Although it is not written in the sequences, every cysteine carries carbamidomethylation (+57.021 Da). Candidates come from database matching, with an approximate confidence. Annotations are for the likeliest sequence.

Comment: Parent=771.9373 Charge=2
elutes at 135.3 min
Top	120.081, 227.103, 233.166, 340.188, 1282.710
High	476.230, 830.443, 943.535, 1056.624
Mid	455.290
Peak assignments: 120.081 is Imm-F, 227.103 is PE internal, 233.166 is a2, 340.188 is LPE internal, 476.230 is y3, 830.443 is y6, 943.535 is y7, 1056.624 is y8, 1282.710 is y10
Best hit: FLPELIQLIWDR [90%]
Formula: C75H115N17O18 | Explained intensity: 96% | Bonds covered: 5 of 11 | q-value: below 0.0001 | Measured neutral mass: 1541.860 Da | Order taken from the database: F1-L2, P3-E4, Q7-I9, W10-R12

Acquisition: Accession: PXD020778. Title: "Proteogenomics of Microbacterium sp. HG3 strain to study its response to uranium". The sample originates from Microbacterium sp. Experimental condition: strain: HG3. Protein digestion was performed with trypsin. Instrument of acquisition: Q Exactive HF.